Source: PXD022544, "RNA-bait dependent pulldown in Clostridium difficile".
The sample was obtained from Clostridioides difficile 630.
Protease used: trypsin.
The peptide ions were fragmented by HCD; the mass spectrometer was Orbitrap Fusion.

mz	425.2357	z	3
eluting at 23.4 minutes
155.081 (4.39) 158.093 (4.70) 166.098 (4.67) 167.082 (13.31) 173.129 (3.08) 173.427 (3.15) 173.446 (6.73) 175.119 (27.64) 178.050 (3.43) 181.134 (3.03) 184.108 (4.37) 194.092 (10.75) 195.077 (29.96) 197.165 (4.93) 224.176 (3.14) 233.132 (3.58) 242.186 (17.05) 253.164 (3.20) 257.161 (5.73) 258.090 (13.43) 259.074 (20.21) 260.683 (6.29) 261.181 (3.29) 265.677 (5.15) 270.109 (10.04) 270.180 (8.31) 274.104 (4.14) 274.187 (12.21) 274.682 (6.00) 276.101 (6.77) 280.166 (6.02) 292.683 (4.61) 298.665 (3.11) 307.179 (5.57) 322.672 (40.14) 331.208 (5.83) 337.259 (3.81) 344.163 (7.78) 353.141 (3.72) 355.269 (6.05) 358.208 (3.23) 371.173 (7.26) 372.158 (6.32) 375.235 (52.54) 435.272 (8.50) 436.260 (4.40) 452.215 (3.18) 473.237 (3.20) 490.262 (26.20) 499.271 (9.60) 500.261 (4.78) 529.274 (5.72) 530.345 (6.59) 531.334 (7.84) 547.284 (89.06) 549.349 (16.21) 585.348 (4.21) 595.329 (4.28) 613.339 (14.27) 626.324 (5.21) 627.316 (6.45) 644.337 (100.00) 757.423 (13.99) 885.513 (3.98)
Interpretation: QM(+15.99)IKLPGDTVR
Assignment confidence: very strong
Lower-ranked matches: none found
Molecular formula: C54H96N16O17S
Calculated monoisotopic mass: 1272.6860 Da
Matched intensity: 70%
Peaks accounted for: 155.08 internal PG | 158.09 y1-17 | 175.12 y1 | 242.19 internal IK | 257.16 y2-17 | 258.09 b2-18 | 259.07 b2-17 | 270.11 internal PGD | 274.10 internal GDT | 274.19 y2 | 276.10 b2 | 322.67 y6^2 | 355.27 internal IKL | 358.21 y3-17 | 371.17 b3-18 | 372.16 b3-17 | 375.24 y3 | 473.24 y4-17 | 490.26 y4 | 499.27 b4-18 | 529.27 y5-18 | 547.28 y5 | 613.34 b5-17 | 626.32 y6-18 | 627.32 y6-17 | 644.34 y6 | 757.42 y7 | 885.51 y8